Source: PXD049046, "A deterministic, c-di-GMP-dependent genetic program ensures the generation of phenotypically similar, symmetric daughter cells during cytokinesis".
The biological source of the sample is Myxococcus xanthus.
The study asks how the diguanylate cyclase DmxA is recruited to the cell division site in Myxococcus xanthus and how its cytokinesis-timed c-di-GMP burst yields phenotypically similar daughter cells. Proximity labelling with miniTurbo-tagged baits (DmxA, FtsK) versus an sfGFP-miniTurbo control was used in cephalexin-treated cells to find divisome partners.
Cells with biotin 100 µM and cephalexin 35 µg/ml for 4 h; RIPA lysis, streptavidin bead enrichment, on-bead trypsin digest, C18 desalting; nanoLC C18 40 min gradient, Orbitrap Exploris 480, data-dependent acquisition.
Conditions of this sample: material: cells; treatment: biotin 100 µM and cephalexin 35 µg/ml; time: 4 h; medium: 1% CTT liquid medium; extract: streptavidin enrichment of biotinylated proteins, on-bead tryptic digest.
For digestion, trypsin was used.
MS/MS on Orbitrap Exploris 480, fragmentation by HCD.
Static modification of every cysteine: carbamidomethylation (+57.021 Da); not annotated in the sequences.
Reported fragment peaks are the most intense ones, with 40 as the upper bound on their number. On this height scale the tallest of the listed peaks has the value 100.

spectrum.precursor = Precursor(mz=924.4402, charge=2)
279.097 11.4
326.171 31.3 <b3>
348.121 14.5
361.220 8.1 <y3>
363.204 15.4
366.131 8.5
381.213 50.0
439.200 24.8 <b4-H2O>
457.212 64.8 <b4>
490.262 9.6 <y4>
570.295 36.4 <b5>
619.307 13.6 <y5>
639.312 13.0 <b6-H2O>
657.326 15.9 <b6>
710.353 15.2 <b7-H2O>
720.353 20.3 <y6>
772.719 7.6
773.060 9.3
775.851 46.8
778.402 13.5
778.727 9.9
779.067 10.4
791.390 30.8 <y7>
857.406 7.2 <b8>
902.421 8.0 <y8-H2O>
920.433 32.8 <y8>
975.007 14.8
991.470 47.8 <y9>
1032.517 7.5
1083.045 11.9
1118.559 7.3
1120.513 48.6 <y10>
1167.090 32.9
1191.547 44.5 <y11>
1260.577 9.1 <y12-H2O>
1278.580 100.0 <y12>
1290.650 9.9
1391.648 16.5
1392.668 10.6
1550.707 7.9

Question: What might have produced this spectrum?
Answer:
1. (-17.03)-QLTMLSAEAEATEESVR, probability 99%

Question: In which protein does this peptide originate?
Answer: Uncharacterized protein (HNV28_16240, A0A7Y4MRR7), residues 228 to 244; number of other genes with the same peptide: 1.